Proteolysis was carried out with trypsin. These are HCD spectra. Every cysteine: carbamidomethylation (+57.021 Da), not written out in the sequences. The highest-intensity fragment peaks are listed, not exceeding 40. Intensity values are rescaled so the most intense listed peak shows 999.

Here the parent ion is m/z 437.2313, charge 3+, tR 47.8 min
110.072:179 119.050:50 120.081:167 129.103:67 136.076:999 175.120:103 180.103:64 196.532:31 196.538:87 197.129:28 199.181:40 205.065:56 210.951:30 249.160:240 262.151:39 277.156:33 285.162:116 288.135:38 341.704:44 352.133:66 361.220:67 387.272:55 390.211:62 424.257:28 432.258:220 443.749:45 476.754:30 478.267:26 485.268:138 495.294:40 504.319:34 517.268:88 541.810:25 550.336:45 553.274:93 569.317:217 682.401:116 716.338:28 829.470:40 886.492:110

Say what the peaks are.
{"imm. H": 110.07, "imm. F": 120.08, "imm. Y": 136.08, "y1": 175.12, "internal M[+15.9949]G": 205.07, "a2": 249.16, "y2": 262.15, "b2": 277.16, "y5 2+": 285.16, "y6 2+": 341.70, "internal M[+15.9949]GF": 352.13, "y3": 361.22, "y4": 432.26, "y8 2+": 443.75, "y9-CH4SO 2+": 485.27, "y9 2+": 517.27, "y5": 569.32, "y6": 682.40, "y7": 829.47, "y8": 886.49}

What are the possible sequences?
YLM[+15.9949]GFLHAVSR
Assignment confidence: 0.99

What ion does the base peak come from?
The peak at m/z 136.076 is imm. Y: the immonium ion of tyrosine.

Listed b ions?
b2.